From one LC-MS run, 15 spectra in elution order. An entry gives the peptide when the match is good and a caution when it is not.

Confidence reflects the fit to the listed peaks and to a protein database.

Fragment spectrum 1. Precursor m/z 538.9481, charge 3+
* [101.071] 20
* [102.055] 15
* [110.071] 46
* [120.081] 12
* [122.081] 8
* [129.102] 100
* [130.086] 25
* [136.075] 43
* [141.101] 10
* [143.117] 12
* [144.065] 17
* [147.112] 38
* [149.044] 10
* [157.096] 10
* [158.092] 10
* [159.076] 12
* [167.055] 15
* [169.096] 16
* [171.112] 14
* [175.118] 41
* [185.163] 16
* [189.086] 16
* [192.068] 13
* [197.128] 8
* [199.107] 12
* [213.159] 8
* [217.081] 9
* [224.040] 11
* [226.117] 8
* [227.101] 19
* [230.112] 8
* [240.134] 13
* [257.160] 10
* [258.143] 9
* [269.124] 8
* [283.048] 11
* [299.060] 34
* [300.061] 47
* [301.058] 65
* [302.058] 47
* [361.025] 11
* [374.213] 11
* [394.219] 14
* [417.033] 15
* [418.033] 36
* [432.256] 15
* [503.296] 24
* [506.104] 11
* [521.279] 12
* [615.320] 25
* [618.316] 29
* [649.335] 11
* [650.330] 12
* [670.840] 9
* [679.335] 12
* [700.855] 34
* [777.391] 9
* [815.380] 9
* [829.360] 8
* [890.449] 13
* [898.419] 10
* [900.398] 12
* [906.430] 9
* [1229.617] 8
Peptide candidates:
* VGTQPEINDADKTVK (85%)
* another sequence or form (15%)
Share of listed intensity explained: 23%
Bonds covered: 5 of 14
Ions assigned:
a2 129.102
y1 147.112
y11 2+ 615.320
y1-NH3 130.086
imm Q 101.071
imm E 102.055
y8 890.449
b3-H2O 240.134
b2 157.096
y12-NH3 2+ 670.840
b3 258.143
Likely co-fragmented peptide: DTTERPEAVDAGTVR [z=3] - y1 175.118, b2 217.081, y4 432.256, y6 618.316, b7 829.360, b8 900.398

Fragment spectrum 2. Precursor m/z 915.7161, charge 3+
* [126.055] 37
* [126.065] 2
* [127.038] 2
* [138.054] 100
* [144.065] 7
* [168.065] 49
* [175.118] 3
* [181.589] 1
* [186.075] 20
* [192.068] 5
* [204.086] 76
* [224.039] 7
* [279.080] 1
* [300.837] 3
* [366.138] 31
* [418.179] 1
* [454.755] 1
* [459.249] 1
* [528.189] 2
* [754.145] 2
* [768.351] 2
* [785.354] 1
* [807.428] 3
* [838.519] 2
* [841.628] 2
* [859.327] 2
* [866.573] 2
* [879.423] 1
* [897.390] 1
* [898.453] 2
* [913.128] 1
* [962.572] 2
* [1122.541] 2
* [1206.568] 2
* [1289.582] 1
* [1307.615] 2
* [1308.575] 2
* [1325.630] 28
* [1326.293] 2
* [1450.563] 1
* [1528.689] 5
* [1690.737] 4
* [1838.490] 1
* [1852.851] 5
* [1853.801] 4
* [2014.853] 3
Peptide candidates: none found

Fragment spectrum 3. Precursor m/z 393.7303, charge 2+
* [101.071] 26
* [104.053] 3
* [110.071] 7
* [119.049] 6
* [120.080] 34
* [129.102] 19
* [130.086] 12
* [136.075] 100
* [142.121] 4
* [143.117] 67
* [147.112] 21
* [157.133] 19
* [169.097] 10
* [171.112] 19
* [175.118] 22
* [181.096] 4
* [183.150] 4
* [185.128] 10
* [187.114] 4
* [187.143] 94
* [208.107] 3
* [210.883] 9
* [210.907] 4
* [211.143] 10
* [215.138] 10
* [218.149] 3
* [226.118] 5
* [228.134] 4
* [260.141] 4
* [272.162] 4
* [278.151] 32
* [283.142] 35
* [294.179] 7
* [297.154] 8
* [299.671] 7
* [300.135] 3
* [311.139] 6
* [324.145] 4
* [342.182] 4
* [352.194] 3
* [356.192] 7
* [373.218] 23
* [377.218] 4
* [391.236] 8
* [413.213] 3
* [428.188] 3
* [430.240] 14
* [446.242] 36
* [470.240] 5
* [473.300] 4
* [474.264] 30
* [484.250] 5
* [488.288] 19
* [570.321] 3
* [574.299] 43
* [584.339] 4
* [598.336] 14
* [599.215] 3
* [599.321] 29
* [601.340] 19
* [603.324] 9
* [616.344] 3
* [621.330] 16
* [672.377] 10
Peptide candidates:
* AVQPLMK (90%)
Share of listed intensity explained: 28%
Bonds covered: 5 of 6
Ions assigned:
a2 143.117
y2 278.151
y5-NH3 599.321
imm Q 101.071
y1 147.112
y1-H2O 129.102
y4 488.288
b2 171.112
y1-NH3 130.086
y3 391.236
internal-QPLM 470.240
internal-PLM 342.182
y2-H2O 260.141
y5 616.344
imm M 104.053

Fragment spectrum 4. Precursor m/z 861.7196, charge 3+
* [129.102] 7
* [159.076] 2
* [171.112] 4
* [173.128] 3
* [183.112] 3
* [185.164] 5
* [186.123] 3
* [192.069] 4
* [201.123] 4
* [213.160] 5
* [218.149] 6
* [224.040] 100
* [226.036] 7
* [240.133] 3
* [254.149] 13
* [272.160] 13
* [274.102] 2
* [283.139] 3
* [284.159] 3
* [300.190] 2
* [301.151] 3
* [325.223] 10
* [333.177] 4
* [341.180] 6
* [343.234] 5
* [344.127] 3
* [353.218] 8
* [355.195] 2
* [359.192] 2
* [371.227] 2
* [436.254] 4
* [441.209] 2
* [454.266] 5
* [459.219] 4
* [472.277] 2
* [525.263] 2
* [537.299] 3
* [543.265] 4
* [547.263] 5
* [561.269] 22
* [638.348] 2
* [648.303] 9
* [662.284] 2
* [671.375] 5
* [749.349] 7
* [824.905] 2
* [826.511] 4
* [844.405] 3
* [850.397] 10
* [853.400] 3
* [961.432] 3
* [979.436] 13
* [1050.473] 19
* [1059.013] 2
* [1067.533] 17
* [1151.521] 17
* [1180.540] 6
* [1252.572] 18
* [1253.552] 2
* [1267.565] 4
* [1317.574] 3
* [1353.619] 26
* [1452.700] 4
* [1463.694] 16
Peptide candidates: unassigned
A peptide near this m/z would explain some peaks: IGTVTTTAETTSPMDAK [z=2] - b2 171.112, y2 218.149, b3 272.160, y3 333.177, b4 371.227, b5 472.277, y5 561.269, y6 648.303, y7 749.349, y8 850.397, y9 979.436, y10 1050.473, y11 1151.521, y12 1252.572, y13 1353.619

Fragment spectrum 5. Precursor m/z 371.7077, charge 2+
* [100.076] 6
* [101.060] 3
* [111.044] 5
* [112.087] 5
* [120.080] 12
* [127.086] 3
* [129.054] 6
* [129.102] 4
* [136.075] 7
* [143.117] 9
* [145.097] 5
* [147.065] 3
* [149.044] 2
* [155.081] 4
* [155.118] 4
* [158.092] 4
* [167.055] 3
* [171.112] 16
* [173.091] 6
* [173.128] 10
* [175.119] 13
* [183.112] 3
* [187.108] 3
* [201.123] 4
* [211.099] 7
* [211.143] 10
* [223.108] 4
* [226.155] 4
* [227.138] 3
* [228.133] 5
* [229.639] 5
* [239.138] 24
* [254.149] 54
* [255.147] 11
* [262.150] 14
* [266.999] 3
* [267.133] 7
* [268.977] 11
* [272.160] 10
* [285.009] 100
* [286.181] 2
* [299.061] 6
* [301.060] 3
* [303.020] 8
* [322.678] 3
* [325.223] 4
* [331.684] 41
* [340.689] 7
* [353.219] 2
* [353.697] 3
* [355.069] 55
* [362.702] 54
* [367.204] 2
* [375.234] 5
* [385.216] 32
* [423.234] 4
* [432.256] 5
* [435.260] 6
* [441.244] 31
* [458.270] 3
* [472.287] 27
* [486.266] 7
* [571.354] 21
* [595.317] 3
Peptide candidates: not identified

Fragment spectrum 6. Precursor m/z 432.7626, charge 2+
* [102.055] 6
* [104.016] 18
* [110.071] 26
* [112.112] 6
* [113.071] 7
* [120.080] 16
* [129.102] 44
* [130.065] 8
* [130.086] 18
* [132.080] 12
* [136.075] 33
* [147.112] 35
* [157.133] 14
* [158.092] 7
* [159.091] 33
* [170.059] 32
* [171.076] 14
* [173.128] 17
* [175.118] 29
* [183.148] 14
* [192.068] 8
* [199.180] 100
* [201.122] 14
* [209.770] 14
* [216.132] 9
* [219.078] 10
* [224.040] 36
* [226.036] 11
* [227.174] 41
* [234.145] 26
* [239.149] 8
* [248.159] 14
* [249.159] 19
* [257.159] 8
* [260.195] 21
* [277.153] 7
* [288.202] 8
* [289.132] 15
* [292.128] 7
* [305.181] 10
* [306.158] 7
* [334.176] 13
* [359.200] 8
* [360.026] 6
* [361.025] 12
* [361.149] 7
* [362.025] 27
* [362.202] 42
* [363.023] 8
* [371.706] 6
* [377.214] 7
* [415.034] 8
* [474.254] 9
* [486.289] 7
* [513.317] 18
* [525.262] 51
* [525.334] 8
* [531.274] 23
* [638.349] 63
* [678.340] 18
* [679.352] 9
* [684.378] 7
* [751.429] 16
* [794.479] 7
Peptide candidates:
* LLLYSQK (90%)
Share of listed intensity explained: 39%
Bonds covered: 5 of 6
Ions assigned:
a2 199.180
y5 638.349
y4 525.262
y1-H2O 129.102
y3 362.202
b2 227.174
y1 147.112
imm Y 136.075
y1-NH3 130.086
y6 751.429
y2-H2O 257.159

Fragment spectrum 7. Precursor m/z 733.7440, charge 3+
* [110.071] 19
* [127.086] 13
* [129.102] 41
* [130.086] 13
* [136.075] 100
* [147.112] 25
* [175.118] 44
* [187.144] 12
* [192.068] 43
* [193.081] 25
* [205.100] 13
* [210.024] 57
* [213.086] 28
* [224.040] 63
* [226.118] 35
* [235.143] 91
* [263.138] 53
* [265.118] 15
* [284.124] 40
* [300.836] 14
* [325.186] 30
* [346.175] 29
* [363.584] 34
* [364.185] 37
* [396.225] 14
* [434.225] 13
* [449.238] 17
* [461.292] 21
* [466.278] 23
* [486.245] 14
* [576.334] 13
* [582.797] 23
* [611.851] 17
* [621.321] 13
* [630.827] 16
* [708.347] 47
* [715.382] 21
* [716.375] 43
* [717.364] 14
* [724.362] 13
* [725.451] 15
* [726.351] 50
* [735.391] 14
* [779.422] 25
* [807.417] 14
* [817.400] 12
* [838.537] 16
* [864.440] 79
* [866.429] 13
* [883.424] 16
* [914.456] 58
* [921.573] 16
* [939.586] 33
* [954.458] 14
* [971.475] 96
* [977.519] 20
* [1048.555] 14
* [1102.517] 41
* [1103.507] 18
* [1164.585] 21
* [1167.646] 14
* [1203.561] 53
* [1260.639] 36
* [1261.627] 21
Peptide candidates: unknown

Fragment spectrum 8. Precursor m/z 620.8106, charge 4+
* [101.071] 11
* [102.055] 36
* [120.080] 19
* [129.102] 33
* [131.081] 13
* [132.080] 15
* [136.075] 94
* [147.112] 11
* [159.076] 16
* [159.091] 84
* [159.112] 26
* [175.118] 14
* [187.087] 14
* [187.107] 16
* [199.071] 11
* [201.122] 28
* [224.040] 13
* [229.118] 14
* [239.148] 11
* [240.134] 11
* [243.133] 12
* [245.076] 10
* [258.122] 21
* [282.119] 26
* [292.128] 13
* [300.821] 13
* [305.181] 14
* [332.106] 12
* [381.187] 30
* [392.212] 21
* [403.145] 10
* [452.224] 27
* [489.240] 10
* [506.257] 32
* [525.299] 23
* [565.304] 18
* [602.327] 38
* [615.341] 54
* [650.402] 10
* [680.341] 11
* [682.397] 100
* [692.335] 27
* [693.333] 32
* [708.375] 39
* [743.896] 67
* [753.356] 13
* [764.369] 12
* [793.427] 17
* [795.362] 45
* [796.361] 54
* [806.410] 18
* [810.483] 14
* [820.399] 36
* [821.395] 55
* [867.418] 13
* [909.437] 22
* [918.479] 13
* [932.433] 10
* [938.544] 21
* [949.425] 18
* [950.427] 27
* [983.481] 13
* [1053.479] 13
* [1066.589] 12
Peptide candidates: none found
A peptide near this m/z would explain some peaks: GSHVAIDDIEGAWNSGTK [z=3] - y1 147.112, b3 282.119, y3 305.181, b4 381.187, y4 392.212, b5 452.224, y5 506.257, b7 680.341, y6 692.335, b8 795.362, y8 820.399

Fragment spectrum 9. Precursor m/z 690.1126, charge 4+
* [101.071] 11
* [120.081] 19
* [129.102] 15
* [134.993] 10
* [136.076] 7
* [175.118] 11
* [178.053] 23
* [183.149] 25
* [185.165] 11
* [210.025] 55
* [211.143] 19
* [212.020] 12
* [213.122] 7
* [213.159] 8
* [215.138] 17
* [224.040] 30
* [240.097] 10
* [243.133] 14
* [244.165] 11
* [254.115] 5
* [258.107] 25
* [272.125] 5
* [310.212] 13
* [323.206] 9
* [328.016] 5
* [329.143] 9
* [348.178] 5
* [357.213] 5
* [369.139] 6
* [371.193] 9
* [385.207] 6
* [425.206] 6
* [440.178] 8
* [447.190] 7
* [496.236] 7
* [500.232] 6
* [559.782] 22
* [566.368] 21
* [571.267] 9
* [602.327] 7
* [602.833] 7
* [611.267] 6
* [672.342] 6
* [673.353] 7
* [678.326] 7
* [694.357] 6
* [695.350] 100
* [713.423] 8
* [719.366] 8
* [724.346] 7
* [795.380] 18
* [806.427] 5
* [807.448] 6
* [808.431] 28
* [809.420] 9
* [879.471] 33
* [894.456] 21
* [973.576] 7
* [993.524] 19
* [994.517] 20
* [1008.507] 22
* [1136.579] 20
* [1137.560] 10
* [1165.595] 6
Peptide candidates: unidentified
A peptide near this m/z would explain some peaks: IEQEALPFFER [z=2] - y1 175.118, b2 243.133, b3 371.193, b4 500.232, y5 695.350, y6 808.431, y7 879.471, y9 1136.579

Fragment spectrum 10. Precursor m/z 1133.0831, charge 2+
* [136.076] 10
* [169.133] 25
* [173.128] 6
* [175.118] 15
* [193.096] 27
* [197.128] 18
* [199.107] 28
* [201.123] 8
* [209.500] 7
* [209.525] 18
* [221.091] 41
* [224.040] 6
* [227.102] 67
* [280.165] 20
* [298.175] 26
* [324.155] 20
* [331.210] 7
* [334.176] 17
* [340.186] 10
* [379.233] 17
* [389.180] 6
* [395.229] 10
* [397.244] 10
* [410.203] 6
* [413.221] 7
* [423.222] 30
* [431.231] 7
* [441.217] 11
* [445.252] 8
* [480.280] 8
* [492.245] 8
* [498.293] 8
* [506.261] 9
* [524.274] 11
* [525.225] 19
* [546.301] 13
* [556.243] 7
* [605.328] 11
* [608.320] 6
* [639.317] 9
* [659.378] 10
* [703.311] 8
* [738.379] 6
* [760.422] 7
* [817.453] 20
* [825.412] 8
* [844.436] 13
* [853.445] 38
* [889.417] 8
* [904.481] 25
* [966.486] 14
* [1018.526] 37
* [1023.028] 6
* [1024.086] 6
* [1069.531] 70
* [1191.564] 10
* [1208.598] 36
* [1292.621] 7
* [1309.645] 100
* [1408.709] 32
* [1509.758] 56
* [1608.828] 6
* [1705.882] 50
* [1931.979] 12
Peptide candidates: no reliable match

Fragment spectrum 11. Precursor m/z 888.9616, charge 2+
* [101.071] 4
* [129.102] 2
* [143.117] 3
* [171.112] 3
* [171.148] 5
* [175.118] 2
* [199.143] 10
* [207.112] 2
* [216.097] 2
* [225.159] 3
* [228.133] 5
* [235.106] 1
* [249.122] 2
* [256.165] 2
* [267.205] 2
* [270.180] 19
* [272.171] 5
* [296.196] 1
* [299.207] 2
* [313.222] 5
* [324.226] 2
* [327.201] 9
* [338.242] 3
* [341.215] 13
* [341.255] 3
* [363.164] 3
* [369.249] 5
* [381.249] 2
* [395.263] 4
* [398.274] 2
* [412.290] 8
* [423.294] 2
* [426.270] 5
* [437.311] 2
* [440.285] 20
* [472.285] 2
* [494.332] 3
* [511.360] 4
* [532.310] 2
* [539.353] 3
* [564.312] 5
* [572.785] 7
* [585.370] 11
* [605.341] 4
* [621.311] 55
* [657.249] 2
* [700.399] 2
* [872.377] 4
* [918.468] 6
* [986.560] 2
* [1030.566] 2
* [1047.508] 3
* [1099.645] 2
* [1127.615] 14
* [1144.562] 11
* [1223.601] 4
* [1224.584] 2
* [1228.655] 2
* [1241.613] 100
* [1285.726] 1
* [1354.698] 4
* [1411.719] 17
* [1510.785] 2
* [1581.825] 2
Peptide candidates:
* EFSQWLQQVVAADKK (60%)
* SFQWTPPTQVPGLYR (10%)
* another sequence or form (30%)
Ions assigned for the first candidate:
imm Q 101.071
y10 1099.645
y5 532.310
y1-H2O 129.102
y9 986.560
a2 249.122
y11 1285.726

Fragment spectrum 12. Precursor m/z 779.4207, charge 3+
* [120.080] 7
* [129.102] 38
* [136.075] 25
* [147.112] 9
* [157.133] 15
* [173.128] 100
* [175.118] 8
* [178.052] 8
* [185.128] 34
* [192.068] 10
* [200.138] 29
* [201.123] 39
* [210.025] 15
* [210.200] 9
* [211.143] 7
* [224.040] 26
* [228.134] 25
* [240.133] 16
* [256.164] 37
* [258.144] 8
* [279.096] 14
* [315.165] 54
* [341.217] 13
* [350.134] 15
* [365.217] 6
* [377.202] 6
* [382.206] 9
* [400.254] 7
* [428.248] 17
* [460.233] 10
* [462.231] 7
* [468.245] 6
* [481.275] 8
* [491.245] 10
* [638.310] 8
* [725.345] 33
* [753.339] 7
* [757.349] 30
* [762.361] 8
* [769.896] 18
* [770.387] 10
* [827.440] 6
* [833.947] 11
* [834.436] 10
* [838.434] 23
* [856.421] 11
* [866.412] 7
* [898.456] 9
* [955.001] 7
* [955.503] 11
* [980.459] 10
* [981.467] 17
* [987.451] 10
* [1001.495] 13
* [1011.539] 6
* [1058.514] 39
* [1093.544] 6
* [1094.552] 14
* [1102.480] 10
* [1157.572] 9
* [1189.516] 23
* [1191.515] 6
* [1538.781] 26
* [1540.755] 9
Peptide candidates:
* KADIIFLIDGSESIAPKDFEK (80%)
* another sequence or form (20%)
Ions assigned:
b3 315.165
y1-H2O 129.102
b2 200.138
b4 428.248
y17 2+ iso1 955.503
y7 834.436
y6 2+ 382.206
y1 147.112
y16 2+ 898.456
y2-H2O 258.144
imm F 120.080
a4 400.254
y17 2+ 955.001
y18 2+ 1011.539
b16-NH3 2+ 827.440

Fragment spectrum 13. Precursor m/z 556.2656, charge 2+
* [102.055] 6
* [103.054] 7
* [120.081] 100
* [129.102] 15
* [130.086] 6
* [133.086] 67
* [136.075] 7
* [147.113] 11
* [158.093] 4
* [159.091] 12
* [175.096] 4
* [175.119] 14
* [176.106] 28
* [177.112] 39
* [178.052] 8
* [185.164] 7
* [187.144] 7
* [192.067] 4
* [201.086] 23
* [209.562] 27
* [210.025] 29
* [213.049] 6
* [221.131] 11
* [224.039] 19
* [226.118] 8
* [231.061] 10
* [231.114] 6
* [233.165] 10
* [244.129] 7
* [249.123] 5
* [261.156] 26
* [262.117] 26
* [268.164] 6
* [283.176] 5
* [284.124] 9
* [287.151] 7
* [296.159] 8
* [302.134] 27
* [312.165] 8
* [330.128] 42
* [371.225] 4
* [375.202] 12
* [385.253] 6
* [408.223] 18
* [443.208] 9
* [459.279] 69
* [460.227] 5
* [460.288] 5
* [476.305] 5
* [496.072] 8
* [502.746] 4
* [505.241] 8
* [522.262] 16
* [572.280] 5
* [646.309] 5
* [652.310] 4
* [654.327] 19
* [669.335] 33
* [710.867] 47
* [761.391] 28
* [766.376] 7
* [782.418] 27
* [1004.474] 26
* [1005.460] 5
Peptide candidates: no reliable match

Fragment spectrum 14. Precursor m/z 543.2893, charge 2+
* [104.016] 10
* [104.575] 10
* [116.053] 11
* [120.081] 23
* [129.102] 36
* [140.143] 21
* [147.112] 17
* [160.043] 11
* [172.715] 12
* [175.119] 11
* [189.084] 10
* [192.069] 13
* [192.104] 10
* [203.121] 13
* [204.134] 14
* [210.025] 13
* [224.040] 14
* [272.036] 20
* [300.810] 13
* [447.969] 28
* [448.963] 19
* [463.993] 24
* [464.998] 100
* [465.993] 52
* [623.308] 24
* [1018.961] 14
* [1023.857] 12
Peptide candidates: none found

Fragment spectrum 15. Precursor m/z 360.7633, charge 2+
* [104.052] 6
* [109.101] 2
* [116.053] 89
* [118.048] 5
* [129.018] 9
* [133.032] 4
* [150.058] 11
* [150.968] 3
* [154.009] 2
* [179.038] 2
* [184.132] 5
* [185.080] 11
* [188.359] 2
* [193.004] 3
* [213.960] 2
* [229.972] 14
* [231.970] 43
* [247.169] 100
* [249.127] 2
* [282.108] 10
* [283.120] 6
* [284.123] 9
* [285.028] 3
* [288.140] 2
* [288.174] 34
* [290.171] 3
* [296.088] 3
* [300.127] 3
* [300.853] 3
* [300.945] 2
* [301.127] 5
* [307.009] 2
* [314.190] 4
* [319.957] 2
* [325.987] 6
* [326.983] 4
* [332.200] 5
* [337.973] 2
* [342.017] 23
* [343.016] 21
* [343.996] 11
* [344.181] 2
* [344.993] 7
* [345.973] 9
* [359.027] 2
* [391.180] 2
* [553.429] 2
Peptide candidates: no confident match

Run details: The proteins were cleaved with trypsin. Measurements were performed with Q Exactive HF as the instrument.